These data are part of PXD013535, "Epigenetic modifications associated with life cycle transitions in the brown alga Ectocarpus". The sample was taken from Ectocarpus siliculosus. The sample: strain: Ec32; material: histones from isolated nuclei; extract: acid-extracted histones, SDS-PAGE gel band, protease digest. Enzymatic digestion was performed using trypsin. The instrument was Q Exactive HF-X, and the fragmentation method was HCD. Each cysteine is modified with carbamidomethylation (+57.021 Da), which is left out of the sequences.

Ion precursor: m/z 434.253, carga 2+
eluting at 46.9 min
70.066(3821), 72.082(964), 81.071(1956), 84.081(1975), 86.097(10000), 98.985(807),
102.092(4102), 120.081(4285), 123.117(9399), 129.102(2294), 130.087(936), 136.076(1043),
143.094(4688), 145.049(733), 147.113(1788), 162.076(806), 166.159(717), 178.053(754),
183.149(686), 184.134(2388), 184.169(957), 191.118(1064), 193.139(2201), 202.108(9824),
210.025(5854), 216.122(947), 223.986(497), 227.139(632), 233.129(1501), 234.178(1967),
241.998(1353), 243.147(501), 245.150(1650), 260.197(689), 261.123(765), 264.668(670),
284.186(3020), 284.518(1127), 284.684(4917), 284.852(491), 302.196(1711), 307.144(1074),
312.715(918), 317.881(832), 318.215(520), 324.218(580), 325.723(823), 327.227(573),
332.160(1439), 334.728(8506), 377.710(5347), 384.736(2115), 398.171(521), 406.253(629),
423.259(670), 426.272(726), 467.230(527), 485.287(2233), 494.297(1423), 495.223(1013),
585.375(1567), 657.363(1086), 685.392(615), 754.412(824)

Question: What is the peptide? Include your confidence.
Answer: IPYAYLK (confident)

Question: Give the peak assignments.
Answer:
- y1, 147.113
- y2, 260.197
- y3, 423.259
- y4, 494.297
- y5, 657.363
- y6, 754.412
- y6++, 377.710
- y1-H2O, 129.102
- y1-NH3, 130.087
- a2, 183.149
- internal PYA, 332.160
- internal YAY, 398.171
- internal PYAY, 495.223
- imm P, 70.066
- imm K-NH3, 84.081
- imm L/I, 86.097
- imm Y, 136.076

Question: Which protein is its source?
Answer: Ribulose bisphosphate carboxylase large chain (rbcL, P24313), residues 144 to 150.